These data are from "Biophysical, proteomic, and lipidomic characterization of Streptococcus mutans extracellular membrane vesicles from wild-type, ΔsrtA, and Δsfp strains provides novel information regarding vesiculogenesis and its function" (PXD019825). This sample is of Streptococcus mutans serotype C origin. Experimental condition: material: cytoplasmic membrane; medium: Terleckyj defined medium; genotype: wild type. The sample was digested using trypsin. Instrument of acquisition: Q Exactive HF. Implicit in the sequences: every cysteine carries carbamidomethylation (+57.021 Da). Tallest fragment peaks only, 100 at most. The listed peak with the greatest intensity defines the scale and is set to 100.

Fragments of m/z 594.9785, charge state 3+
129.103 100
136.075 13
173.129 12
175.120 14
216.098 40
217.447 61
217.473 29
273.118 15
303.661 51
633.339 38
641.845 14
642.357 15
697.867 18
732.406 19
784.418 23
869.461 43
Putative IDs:
1. SQGVEIGDKHVEVMVR	90%
Monoisotopic mass: 1781.9094 Da
Matched intensity: 44%
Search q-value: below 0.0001
Source protein: DNA-directed RNA polymerase subunit beta' (rpoC, Q8DS47)
Protein positions: 1060-1075
Taxon: Streptococcus mutans
Ion assignments:
175.120 y1
633.339 y5
732.406 y6
869.461 y7
641.845 y11^2+
784.418 y14^2+
216.098 b2
273.118 b3
697.867 y12-NH3^2+